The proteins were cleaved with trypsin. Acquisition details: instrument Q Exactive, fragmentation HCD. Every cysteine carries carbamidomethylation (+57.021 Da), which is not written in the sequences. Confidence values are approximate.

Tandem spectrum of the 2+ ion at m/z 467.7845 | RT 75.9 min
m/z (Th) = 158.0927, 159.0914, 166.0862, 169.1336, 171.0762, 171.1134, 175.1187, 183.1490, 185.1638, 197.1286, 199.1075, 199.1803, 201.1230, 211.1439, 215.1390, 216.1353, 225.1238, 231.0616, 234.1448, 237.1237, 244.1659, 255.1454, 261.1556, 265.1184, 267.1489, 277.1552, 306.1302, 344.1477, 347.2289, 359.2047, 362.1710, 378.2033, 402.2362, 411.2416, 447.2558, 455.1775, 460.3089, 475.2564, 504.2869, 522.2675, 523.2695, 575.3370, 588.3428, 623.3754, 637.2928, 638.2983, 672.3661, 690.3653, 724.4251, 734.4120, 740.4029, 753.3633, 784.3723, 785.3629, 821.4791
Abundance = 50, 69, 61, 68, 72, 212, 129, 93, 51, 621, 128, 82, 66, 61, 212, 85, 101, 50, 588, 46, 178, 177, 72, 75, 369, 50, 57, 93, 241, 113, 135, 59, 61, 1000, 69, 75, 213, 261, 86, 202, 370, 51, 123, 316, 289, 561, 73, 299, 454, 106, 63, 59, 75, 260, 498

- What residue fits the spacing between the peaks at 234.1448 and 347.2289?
  The gap amounts to 113.0841; the matching residue is leucine or isoleucine (L/I) at residue mass 113.0841.

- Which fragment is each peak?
  * 183.15 = a2
* 211.14 = b2
* 216.14 = y2-H2O
* 234.14 = y2
* 347.23 = y3
* 362.17 = PTY internal
* 378.20 = TYL internal
* 402.24 = y7-H2O++
* 411.24 = y7++
* 460.31 = y4
* 475.26 = b4
* 588.34 = b5
* 623.38 = y5
* 724.43 = y6
* 821.48 = y7

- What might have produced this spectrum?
  1. IPTYLISK (prob. 0.99)

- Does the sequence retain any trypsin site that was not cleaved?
  The peptide contains none.

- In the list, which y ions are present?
  y2, y3, y4, y5, y6 and y7.